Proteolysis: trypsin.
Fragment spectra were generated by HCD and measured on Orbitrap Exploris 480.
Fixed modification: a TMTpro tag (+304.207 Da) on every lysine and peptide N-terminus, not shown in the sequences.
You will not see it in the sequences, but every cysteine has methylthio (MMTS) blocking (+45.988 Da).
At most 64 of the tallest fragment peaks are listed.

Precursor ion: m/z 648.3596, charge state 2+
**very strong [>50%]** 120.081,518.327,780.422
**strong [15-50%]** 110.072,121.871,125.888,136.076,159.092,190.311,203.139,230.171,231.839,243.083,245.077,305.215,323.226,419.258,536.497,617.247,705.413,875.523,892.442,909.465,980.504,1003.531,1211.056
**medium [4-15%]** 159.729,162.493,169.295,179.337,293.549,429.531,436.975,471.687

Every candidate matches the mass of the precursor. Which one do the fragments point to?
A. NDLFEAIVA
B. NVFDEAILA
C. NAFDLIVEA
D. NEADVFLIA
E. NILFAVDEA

NVFDEAILA, option B. The b and y ions that match come to 1 for A, 6 for B, 1 for C, 3 for D and 1 for E.

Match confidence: 99%
Fragment ions:
120.081	immonium F
518.327	b2
780.422	b4
909.465	b5
305.215	tag ion
419.258	b1
203.139	y2
980.504	b6
245.077	DE internal
892.442	b5-NH3